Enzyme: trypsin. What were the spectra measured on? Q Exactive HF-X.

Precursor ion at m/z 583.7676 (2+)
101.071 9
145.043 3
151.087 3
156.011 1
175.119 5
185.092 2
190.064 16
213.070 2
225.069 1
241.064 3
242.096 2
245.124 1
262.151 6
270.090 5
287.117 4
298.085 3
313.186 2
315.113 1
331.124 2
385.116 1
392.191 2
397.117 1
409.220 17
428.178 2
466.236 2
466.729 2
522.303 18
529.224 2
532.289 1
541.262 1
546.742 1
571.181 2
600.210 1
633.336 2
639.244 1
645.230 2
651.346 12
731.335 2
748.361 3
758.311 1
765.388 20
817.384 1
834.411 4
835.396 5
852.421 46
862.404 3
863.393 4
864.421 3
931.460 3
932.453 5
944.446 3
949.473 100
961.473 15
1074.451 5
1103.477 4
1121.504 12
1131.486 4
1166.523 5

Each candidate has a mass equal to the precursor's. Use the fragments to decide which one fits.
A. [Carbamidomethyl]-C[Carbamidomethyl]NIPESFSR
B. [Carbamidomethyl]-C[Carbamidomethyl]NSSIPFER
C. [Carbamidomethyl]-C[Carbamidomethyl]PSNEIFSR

C fits best. Compare the matched b and y ions: 5 for A, 2 for B and 11 for C.

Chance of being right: 0.90
Interpreted peaks: [(175.119, "y1"), (185.092, "int. PS"), (190.064, "a1"), (245.124, "y2-NH3"), (262.151, "y2"), (287.117, "a2"), (315.113, "b2"), (331.124, "int. SNE"), (392.191, "y3-NH3"), (409.220, "y3"), (428.178, "int. PSNE"), (466.236, "y8-H2O++"), (466.729, "y8-NH3++"), (522.303, "y4"), (541.262, "int. PSNEI"), (633.336, "y5-H2O"), (645.230, "b5"), (651.346, "y5"), (748.361, "y6-NH3"), (758.311, "b6"), (765.388, "y6"), (834.411, "y7-H2O"), (835.396, "y7-NH3"), (852.421, "y7"), (931.460, "y8-H2O"), (932.453, "y8-NH3"), (949.473, "y8"), (1166.523, "parent")]